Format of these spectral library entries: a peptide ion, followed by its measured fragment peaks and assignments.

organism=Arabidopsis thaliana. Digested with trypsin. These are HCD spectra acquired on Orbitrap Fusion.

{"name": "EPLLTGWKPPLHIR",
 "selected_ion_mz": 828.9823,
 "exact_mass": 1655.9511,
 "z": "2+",
 "productMz": [110.0706, 129.1016, 159.0910, 175.1181, 175.1436, 183.1484, 199.1072, 209.0914, 211.1433, 212.1022, 215.1384, 227.1020, 294.1808, 322.1755, 324.2274, 340.1858, 345.1550, 407.2646, 416.7549, 417.2554, 425.2676, 430.2456, 435.2594, 453.2697, 476.2919, 484.3483, 490.2904, 518.2957, 536.3070, 547.8113, 548.3295, 575.3183, 593.3250, 593.4140, 594.3264, 602.8494, 603.3565, 611.3373, 621.4075, 635.3972, 659.8934, 672.4165, 715.4257, 716.4307, 732.4501, 764.9617, 769.4193, 798.4288, 811.4721, 820.4778, 860.5450, 861.5475, 941.5281, 942.5339, 1005.5375, 1046.6218, 1047.6272, 1103.6437, 1104.6470, 1204.6912, 1205.6951, 1317.7719, 1318.7794, 1431.8636],
 "ab": [35, 101, 60, 95, 45, 39, 70, 38, 65, 54, 36, 45, 177, 74, 41, 97, 53, 137, 91, 95, 65, 36, 82, 72, 35, 73, 39, 66, 108, 58, 40, 112, 43, 56, 45, 39, 86, 48, 152, 73, 96, 44, 91, 116, 999, 183, 36, 39, 76, 871, 220, 234, 45, 54, 40, 83, 173, 213, 468, 223, 548, 38, 157, 67],
 "ann": ["H immonium", "", "W immonium", "y1", "", "internal-PL-CO", "a2", "b2-H2O", "internal-PL", "", "internal-LT", "b2", "", "b3-H2O", "internal-PLL", "b3", "internal-TGW", "", "", "", "", "", "b4-H2O", "b4", "", "", "", "", "b5-H2O", "", "", "", "b6-H2O", "", "", "y10^2", "", "b6", "", "y5", "", "", "y6-NH3", "", "y6", "", "", "", "", "", "y7", "y7+i", "", "", "b9-NH3", "y8", "", "y9", "", "y10", "", "y11", "", ""]}
Certainty: very high, 99%

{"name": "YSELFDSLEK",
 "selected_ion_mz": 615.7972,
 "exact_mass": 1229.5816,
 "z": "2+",
 "productMz": [86.0961, 91.0539, 102.0547, 119.0488, 120.0805, 129.1020, 130.0861, 136.0754, 136.0844, 147.1125, 173.1282, 178.0860, 181.6218, 188.0708, 189.0866, 197.1281, 199.0711, 201.1234, 205.0969, 215.1392, 216.0652, 217.0816, 223.1076, 233.0920, 233.1656, 240.1342, 243.1341, 251.1024, 258.1449, 263.1026, 276.1558, 298.1400, 312.1562, 330.1660, 332.1226, 334.1393, 350.1347, 362.1348, 380.1454, 389.2395, 417.2143, 435.2246, 445.2032, 463.2164, 476.2710, 487.2191, 493.2307, 573.2881, 574.2553, 591.2982, 593.2679, 706.3486, 738.3658, 739.3690, 851.4499, 852.4530, 962.4738, 963.4831, 980.4904, 981.4946, 1050.5150, 1067.5216, 1068.5256, 1078.5121],
 "ab": [43, 27, 56, 37, 60, 34, 26, 999, 18, 58, 15, 99, 29, 14, 23, 32, 46, 30, 19, 44, 30, 75, 360, 187, 16, 24, 34, 164, 70, 24, 82, 24, 18, 78, 19, 21, 46, 177, 68, 45, 15, 16, 31, 18, 179, 17, 16, 19, 29, 160, 22, 19, 248, 359, 120, 319, 16, 67, 91, 315, 48, 73, 393, 29],
 "ann": ["L/I immonium", "", "E immonium", "", "F immonium", "y1-H2O", "y1-NH3", "Y immonium", "", "y1", "internal-SL-CO", "", "", "", "internal-SE-CO", "", "internal-SE-H2O", "internal-SL", "", "internal-EL-CO", "", "internal-SE", "a2", "b2-H2O", "", "", "internal-EL", "b2", "y2-H2O", "internal-FD", "y2", "", "internal-SEL-H2O", "internal-SEL", "internal-FDS-H2O", "", "internal-FDS", "b3-H2O", "b3", "y3", "", "", "", "internal-LFDS", "y4", "", "b4", "y5-H2O", "", "y5", "", "", "y6", "", "y7", "", "y8-H2O", "", "y8", "", "", "y9", "", ""]}
Certainty: very high, 99%

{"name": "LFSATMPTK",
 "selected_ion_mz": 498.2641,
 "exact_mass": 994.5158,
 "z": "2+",
 "productMz": [81.8164, 84.0804, 86.0961, 104.0524, 120.0804, 129.1019, 130.0859, 131.0810, 136.0753, 147.1125, 157.0968, 159.0762, 171.1125, 175.1189, 193.0971, 199.1075, 207.1126, 217.1183, 230.1496, 233.1646, 235.1073, 237.1230, 242.1133, 248.1600, 260.1239, 260.1963, 261.1596, 265.1179, 293.1133, 297.1549, 306.1590, 327.2024, 330.1809, 345.1723, 345.2131, 348.1912, 359.6846, 360.1039, 373.1547, 430.2251, 433.2174, 435.2023, 473.1872, 476.2535, 548.2849, 577.3002, 578.3035, 603.3340, 648.3372, 649.3406, 663.3428, 677.3273, 717.3591, 718.3613, 732.3762, 735.3687, 736.3719, 745.3519, 746.3570, 840.3897, 865.4299, 882.4361, 883.4404, 897.4106],
 "ab": [23, 31, 819, 24, 999, 65, 42, 24, 125, 120, 21, 23, 33, 18, 20, 63, 28, 18, 20, 812, 34, 186, 63, 85, 125, 20, 166, 32, 23, 19, 40, 87, 21, 21, 813, 23, 34, 23, 46, 25, 27, 17, 18, 115, 53, 76, 94, 23, 78, 111, 32, 56, 27, 63, 86, 399, 814, 22, 50, 35, 72, 24, 216, 93],
 "ann": ["", "K-NH3 immonium", "L/I immonium", "M immonium", "F immonium", "y1-H2O", "y1-NH3", "internal-SA-CO", "", "y1", "", "internal-SA", "internal-PT-CO", "", "", "internal-PT", "internal-FS-CO", "", "y2-H2O", "a2", "internal-FS", "", "internal-SAT-H2O", "y2", "internal-SAT", "", "b2", "", "", "", "", "y3-H2O", "b3-H2O", "", "y3", "b3", "", "", "", "", "", "", "", "y4", "", "y5", "", "", "y6", "", "", "", "y7-H2O", "", "", "y7", "", "", "", "", "", "y8", "", ""]}
Certainty: very high, 99%